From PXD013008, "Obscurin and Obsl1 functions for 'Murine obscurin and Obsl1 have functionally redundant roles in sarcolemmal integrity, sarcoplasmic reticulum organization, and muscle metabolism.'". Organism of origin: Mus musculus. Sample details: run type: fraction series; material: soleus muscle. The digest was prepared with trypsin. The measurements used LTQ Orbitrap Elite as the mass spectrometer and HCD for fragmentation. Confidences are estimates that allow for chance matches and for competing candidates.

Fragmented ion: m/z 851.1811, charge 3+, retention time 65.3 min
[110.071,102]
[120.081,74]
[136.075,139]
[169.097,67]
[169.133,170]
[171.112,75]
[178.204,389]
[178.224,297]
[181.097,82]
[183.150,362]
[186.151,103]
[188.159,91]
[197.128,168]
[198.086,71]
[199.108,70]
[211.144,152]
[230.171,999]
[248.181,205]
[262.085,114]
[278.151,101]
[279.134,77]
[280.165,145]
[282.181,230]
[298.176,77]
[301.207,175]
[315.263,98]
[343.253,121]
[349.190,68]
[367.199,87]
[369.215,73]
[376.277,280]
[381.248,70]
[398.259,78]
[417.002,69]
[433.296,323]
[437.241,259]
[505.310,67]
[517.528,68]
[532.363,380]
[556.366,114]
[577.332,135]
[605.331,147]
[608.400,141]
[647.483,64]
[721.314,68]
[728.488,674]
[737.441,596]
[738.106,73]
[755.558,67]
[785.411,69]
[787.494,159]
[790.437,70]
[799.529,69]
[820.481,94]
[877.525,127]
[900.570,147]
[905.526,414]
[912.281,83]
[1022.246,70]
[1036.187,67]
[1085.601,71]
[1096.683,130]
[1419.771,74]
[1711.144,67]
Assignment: (tmt)-APPIEPAPTPIAAPVTAPVVGK(tmt)
Confidence: 99%
Other possibilities: none
Mods: a TMT 6/10/11-plex tag on the N-terminus and a TMT 6/10/11-plex tag on K22 | Error: +0.9 ppm | Intensity explained: 54% | Cleavages seen: 12 of 21 | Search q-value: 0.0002 | Protein's organism: Mus musculus | Measured neutral mass: 2550.521 Da | Residues the ladder does not order: P3-I4, P6-A7, P8-A13, P14-V15, P18-V19
Fragment ions:
[110.071,102] none
[120.081,74] none
[136.075,139] none
[169.097,67] none
[169.133,170] none
[171.112,75] none
[178.204,389] none
[178.224,297] none
[181.097,82] none
[183.150,362] none
[186.151,103] none
[188.159,91] none
[197.128,168] none
[198.086,71] none
[199.108,70] none
[211.144,152] none
[230.171,999] whole tag
[248.181,205] none
[262.085,114] none
[278.151,101] none
[279.134,77] none
[280.165,145] internal PVT-H2O
[282.181,230] internal PIA
[298.176,77] internal PVT
[301.207,175] b1+
[315.263,98] none
[343.253,121] none
[349.190,68] none
[367.199,87] internal PAPT
[369.215,73] internal APVT
[376.277,280] y1+
[381.248,70] none
[398.259,78] b2+
[417.002,69] none
[433.296,323] y2+
[437.241,259] internal PPIE
[505.310,67] none
[517.528,68] none
[532.363,380] y3+
[556.366,114] none
[577.332,135] internal PAPTPI
[605.331,147] internal PPIEPA
[608.400,141] b4+
[647.483,64] none
[721.314,68] none
[728.488,674] y5+
[737.441,596] b5+
[738.106,73] none
[755.558,67] none
[785.411,69] none
[787.494,159] none
[790.437,70] none
[799.529,69] y6+
[820.481,94] none
[877.525,127] none
[900.570,147] y7+
[905.526,414] b7+
[912.281,83] none
[1022.246,70] none
[1036.187,67] none
[1085.601,71] b9-H2O+
[1096.683,130] y9+
[1419.771,74] none
[1711.144,67] none